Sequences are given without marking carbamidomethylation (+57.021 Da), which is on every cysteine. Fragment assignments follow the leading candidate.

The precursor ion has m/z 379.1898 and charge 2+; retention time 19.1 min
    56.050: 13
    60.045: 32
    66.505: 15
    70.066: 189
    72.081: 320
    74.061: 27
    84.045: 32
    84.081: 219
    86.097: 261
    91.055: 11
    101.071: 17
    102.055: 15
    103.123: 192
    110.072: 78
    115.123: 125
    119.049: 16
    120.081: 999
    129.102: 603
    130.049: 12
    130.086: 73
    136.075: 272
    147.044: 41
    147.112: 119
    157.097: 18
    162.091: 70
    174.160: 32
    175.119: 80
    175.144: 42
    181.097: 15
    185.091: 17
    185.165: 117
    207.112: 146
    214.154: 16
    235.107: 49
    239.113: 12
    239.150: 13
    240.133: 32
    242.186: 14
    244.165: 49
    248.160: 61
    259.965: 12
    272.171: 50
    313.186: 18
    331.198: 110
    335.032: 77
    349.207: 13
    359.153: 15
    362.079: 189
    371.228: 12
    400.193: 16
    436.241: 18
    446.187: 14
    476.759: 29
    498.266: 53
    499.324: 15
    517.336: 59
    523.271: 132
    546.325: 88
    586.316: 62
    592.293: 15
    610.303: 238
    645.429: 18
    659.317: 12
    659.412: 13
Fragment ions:
| m/z | ion |
|---|---|
| 147.112 | y_1 |
| 248.160 | y_2 |
| 349.207 | y_3 |
| 436.241 | y_4 |
| 523.271 | y_5 |
| 610.303 | y_6 |
| 235.107 | b_2 |
| 129.102 | y_1-H2O |
| 130.086 | y_1-NH3 |
| 331.198 | y_3-H2O |
| 592.293 | y_6-H2O |
| 207.112 | a_2 |
| 60.045 | imm. S |
| 74.061 | imm. T |
| 84.081 | imm. K-NH3 |
| 120.081 | imm. F |
Proposed peptide: FSSSTTK
Chance of being right: 99%
PTMs: none
Chemical formula: C32H52N8O13
Calculated monoisotopic mass: 756.3654 Da
Error: -0.4 ppm
Explained intensity: 50%
Backbone bonds with an ion: 6 of 6
Precursor neutral mass: 756.365 Da

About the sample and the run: Species: Mus musculus. The study asks how the histone methyltransferase DOT1L promotes transcription of pericentromeric major satellite repeats in mouse embryonic stem cells and embryos. A co-immunoprecipitation of HA-tagged DOT1L from embryonic stem cells was analysed by mass spectrometry to identify interacting proteins such as the chromatin remodeler SMARCA5. Proteolysis: trypsin. What were the spectra measured on? Q Exactive Plus.